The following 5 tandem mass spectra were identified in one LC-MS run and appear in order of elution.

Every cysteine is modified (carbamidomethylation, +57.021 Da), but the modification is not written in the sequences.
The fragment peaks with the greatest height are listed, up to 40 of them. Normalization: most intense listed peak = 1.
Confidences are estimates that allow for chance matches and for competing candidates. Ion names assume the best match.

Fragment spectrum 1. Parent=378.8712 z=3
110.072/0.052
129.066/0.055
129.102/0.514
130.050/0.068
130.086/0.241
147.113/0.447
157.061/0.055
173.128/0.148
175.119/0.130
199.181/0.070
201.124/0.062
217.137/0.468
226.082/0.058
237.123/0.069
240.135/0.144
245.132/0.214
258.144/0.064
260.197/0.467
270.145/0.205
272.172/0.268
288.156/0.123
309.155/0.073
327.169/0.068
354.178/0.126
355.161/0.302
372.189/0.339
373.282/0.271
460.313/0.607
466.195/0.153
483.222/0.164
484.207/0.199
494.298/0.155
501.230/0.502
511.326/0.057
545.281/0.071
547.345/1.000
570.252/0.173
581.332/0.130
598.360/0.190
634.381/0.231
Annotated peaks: y1 +K 147.113, y2 +I 260.197, y3 +L 373.282, y4 +S 460.313, y5 +S 547.345, y6 +S 634.381, b2 +KE 258.144, b3 +N 372.189, b4 +E 501.230, y1-H2O 129.102, y1-NH3 130.086, b2-H2O 240.135, b3-H2O 354.178, b3-NH3 355.161, b4-H2O 483.222, b4-NH3 484.207, b5-H2O 570.252, int SL-CO 173.128, int SL 201.124, int SSL-H2O 270.145, int SSL 288.156
Match: KENESSSLIK
Confidence: 99%

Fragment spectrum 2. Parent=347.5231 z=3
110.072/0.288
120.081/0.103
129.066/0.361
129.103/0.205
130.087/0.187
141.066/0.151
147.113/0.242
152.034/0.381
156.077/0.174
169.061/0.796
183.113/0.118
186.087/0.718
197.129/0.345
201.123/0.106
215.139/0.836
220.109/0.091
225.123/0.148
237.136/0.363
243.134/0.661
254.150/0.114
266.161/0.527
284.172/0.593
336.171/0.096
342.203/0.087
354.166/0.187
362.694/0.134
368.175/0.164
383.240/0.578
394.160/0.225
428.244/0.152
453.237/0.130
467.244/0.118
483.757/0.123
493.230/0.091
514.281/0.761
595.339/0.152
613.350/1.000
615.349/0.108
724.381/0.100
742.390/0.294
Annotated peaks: y1 +K 147.113, y2 +H 284.172, y3 +V 383.240, y4 +M 514.281, y5 +V 613.350, y6 +E 742.390, y7 2+ +L 428.244, b2 +GQ 186.087, y1-H2O 129.103, y1-NH3 130.087, y2-H2O 266.161, y6-H2O 724.381, y6-H2O 2+ 362.694, y8-NH3 2+ 483.757, b2-NH3 169.061, int LE-CO 215.139, int LE-H2O 225.123, int VH 237.136, int LE 243.134, int LEV 342.203, int MVH 368.175, int VMVH 467.244, imm. H 110.072
Match: GQLEVMVHK
Confidence: 99%

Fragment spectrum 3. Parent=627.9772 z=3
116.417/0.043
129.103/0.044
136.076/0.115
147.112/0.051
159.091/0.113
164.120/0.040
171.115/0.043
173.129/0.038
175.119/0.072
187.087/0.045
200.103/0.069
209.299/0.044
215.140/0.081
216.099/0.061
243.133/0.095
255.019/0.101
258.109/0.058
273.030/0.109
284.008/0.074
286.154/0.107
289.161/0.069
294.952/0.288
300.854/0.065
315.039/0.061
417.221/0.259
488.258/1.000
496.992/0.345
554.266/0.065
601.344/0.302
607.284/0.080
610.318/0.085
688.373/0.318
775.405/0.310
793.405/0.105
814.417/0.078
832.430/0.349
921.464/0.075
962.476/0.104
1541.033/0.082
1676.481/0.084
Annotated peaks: y1 +R 175.119, y2 +N 289.161, y3 +Q 417.221, y4 +A 488.258, y5 +L 601.344, y6 +S 688.373, y7 +S 775.405, y8 +G 832.430, b2 +VW 286.154, b7 793.405, b8 +Q 921.464, b10 2+ +Q[Deamidated]G 554.266, y8-H2O 814.417, int AQ 200.103, int EL-CO 215.140, int EL 243.133, int QQ[Deamidated] 258.109, imm. W 159.091
Match: VWGHELAQQ[Deamidated]GSSLAQNR
Confidence: 85%
Lower-ranked matches: VWGHELAQ[Deamidated]QGSSLAQNR, probability 10%
These differ only in where the modification sits.

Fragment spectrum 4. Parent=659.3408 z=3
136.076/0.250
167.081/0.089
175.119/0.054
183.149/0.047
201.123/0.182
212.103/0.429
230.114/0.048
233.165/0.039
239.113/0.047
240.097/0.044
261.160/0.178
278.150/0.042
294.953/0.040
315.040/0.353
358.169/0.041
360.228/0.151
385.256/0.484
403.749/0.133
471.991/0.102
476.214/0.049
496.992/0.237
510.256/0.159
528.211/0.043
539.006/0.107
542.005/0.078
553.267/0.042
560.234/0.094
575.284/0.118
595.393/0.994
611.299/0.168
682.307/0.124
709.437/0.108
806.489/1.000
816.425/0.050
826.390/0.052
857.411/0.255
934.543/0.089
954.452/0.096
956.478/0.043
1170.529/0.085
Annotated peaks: y1 +R 175.119, y3 +PL 385.256, y5 +PL 595.393, y6 +N 709.437, y7 +P 806.489, y7 2+ 403.749, y8 +Q 934.543, b6 611.299, b11 1170.529, int TV 201.123, int PN 212.103, int TQ 230.114, int PPTVD 510.256
Match: ESPPTVDSTQQPNPLPLR
Confidence: 90%

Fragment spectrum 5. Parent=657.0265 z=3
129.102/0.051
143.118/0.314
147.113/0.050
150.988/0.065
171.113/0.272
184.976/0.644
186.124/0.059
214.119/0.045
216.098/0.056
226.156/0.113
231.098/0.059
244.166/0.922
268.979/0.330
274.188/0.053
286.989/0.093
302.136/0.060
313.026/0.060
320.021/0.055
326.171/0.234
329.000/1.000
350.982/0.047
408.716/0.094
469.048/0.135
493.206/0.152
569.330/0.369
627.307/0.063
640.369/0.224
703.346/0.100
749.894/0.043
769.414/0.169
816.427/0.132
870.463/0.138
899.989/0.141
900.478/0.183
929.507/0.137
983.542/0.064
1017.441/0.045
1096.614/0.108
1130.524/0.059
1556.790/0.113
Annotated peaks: y1 +K 147.113, y2 +P 244.166, y5 +PLN[Deamidated] 569.330, y6 +A 640.369, y7 +E 769.414, y8 +T 870.463, y9 +L 983.542, y10 +L 1096.614, y16 2+ 899.989, b2 +VA 171.113, y1-H2O 129.102, y2-H2O 226.156, a2 143.118, int TEA 302.136, int PLN[Deamidated] 326.171, int PEEH 493.206, int PEEHPI 703.346
Match: VAPEEHPILLTEAPLN[Deamidated]PK
Confidence: 99%

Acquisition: organism=Homo sapiens. Digestion of the proteins employed trypsin. Dissociation method: HCD.